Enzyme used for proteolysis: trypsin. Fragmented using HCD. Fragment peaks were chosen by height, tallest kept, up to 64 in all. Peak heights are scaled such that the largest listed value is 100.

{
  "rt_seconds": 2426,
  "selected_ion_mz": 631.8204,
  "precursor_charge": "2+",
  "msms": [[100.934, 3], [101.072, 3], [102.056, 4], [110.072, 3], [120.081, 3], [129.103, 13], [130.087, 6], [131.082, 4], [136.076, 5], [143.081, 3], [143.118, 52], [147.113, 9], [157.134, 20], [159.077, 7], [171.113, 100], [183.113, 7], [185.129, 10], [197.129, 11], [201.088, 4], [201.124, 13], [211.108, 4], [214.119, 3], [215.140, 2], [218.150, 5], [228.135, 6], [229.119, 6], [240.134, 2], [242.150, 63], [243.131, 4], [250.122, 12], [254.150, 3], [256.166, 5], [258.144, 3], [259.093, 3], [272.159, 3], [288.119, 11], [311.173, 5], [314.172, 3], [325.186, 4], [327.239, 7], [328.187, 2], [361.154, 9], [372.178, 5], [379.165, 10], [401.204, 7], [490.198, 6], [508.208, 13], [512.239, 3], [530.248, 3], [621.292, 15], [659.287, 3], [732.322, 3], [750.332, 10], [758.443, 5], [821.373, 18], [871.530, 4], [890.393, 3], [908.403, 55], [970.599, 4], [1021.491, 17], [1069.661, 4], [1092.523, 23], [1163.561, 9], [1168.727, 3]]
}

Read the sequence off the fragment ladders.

The neutral mass calculated from the precursor m/z 631.8204 and charge 2+ is 1261.626 Da.

y series (read from the C-terminus; start 19.018, water plus a proton):
y1 147.113: +128.095 = K
y2 250.122: +103.009 = C
y3 379.165: +129.043 = E
y4 508.208: +129.043 = E
y5 621.292: +113.084 = L/I
y6 750.332: +129.040 = E
y7 821.373: +71.041 = A
y8 908.403: +87.030 = S
y9 1021.491: +113.088 = L/I
y10 1092.523: +71.032 = A
y11 1163.561: +71.038 = A
Step from the last y ion to MH+: 99.07 = V

b ladder, read from the N-terminal end, beginning with a proton (1.007):
b2 171.113: +170.106 = maybe A + V, or G + L/I; order not shown
b3 242.150: +71.037 = A

The peptide matched here is VAALSAELEECK; its mass is calculated as 1261.622 Da. Caveat: nothing in these steps tells L from I.

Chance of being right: 0.99
Fragment ions:
| m/z | ion |
|---|---|
| 171.11 | b2 |
| 242.15 | b3 |
| 908.40 | y8 |
| 143.12 | a2 |
| 1092.52 | y10 |
| 157.13 | internal AL-28 |
| 821.37 | y7 |
| 1021.49 | y9 |
| 621.29 | y5 |
| 201.12 | internal LS |
| 129.10 | y1-18 |
| 508.21 | y4 |
| 250.12 | y2 |
| 288.12 | internal SAE |
| 750.33 | y6 |
| 185.13 | internal AL |
| 379.17 | y3 |
| 361.15 | y3-18 |
| 1163.56 | y11 |
| 147.11 | y1 |
| 159.08 | internal SA |
| 183.11 | internal LS-18 |
| 401.20 | internal LSAE |
| 130.09 | y1-17 |
| 490.20 | y4-18 |
| 256.17 | internal AAL |
| 372.18 | internal ELE |
| 131.08 | internal SA-28 |
| 102.06 | immonium E |
| 201.09 | internal AE |
| 143.08 | internal AA |
| 272.16 | internal ALS |
| 732.32 | y6-18 |
| 890.39 | y8-18 |
| 254.15 | internal ALS-18 |
| 314.17 | internal AEL |
| 259.09 | internal EE |